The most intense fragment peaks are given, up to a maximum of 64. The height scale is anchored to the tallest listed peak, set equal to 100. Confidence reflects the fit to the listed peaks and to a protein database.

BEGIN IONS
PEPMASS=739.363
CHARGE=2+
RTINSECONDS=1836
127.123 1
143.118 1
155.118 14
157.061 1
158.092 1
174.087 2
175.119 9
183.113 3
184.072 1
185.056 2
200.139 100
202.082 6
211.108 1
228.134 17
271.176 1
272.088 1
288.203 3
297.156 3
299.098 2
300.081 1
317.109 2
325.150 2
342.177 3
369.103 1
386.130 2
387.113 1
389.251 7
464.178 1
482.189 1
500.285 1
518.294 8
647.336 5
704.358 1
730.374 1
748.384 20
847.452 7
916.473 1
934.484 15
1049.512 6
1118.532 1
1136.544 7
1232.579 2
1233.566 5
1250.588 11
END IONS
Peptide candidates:
- (+57.02)-GLNSDSVTEETLR (toss-up, 60%)
- another sequence or form (toss-up, 40%)
Peaks accounted for:
- y1+, 175.119
- y2+, 288.203
- y3+, 389.251
- y4+, 518.294
- y5+, 647.336
- y6+, 748.384
- y7+, 847.452
- y8+, 934.484
- y9+, 1049.512
- y10+, 1136.544
- y11+, 1250.588
- b2+, 228.134
- b3+, 342.177
- y1-NH3+, 158.092
- y2-NH3+, 271.176
- y4-H2O+, 500.285
- y6-H2O+, 730.374
- y8-H2O+, 916.473
- y10-H2O+, 1118.532
- y11-H2O+, 1232.579
- y11-NH3+, 1233.566
- b3-NH3+, 325.150
- a2+, 200.139
- internal NS-CO, 174.087
- internal NS-H2O, 184.072
- internal NS, 202.082
- internal NSD-H2O, 299.098
- internal NSD, 317.109

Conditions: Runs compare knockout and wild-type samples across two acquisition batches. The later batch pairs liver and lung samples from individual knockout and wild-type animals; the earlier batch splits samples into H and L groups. Sample details: genotype: wild type. The proteins were cleaved with trypsin. MS2 fragmentation method: HCD.